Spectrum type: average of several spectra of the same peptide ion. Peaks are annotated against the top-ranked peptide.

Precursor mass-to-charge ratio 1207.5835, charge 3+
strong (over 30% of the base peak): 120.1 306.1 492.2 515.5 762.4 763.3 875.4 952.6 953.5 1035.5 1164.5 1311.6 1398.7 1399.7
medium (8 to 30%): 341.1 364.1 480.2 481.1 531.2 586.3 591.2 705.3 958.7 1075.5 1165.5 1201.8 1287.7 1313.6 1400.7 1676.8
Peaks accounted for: y7 (762.4), y4 (492.2), y12 (1398.7), y9 (1035.5), y10 (1164.5), y11 (1311.6), y2 (306.1), Imm-F (120.1), y8 (875.4), y12 isotope (1399.7), y7 isotope (763.3), y10 isotope (1165.5), b9 (1075.5), y5 (591.2), y6 (705.3), b11 (1287.7), parent-18(3+) (1201.8), y14 (1676.8), b3-18 (364.1)
Top hit: EHDKPIQQVLVDLTDGGVDYSFEC(+57.02)IGNVSVMR
Estimated confidence: fairly confident, 90%
PTMs: carbamidomethylation on C24
Chemical formula: C156H246N42O53S2
Theoretical neutral mass: 3619.7287 Da
Order taken from the database: E1-V9, L10-V11, D12-V18, D19-Y20, S29-V30, M31-R32

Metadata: The biological material was derived from Zea mays. Acquired with HCD fragmentation. Fragment masses are of low resolution, good to about 0.5 m/z.